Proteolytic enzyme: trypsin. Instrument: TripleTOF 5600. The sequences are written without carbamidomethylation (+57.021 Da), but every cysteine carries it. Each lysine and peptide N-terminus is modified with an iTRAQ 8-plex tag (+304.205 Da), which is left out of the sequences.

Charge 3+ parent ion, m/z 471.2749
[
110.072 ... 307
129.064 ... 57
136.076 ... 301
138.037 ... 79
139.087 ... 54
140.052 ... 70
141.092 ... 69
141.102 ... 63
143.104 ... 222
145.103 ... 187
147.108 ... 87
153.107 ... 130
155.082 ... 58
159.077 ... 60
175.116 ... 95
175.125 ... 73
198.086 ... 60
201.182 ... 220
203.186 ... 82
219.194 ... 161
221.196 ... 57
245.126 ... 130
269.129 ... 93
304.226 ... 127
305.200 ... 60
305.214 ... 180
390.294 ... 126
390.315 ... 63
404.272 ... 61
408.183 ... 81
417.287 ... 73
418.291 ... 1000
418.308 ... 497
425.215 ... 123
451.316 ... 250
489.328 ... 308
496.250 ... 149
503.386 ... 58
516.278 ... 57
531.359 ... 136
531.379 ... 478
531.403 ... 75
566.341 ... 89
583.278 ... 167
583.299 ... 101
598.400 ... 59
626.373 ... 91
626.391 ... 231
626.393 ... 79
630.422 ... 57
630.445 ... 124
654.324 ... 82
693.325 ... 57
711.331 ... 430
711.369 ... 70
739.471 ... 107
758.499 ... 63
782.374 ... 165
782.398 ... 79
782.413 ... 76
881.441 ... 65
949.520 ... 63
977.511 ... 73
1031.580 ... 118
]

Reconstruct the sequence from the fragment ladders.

Taking the precursor at m/z 471.2749 with its charge of 3+, we get a neutral mass of 1410.803 Da.

Here is the y series, read from the C-terminus and starting from water plus a proton (19.018):
y1 175.116: +156.098 = R
y3 425.215: +250.099 = a mass that would fit S + Y
y4 496.250: +71.035 = A
y5 583.278: +87.028 = S
y6 654.324: +71.046 = A
y7 711.331: +57.007 = G
y8 782.374: +71.043 = A
y9 881.441: +99.067 = V
From the last y ion up to MH+: 530.37 = perhaps L/I + L/I, after taking off the terminal +304.21

b fragments, read from the N-terminus, starting with one proton (1.007):
b1 418.291: +417.284 = L/I with the terminal +304.21
b2 531.379: +113.088 = L/I
b3 630.445: +99.066 = V
b ion 758.499: +128.054 = a mass that would fit Q, or A + G

Together the steps give LLVAGASA<250.099>R, with each open stretch written as its mass. I and L are not distinguished.

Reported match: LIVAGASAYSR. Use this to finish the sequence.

250.099 = YS (calculated 250.095)
The whole peptide comes to 1410.814 Da, against 1410.803 measured.

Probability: 0.99
Marked peaks: b1 at 418.29; b2 at 531.38; y7 at 711.33; immonium Y at 136.08; whole tag at 305.21; y5 at 583.28; y8 at 782.37; y4 at 496.25; y2-17 at 245.13; a1 at 390.29; b3 at 630.45; y3 at 425.22; y1 at 175.12; y6 at 654.32; y3-17 at 408.18; y10-17 at 977.51; y9 at 881.44; b5 at 758.50; int(AS) at 159.08; a2 at 503.39; int(AG) at 129.06; y7-18 at 693.33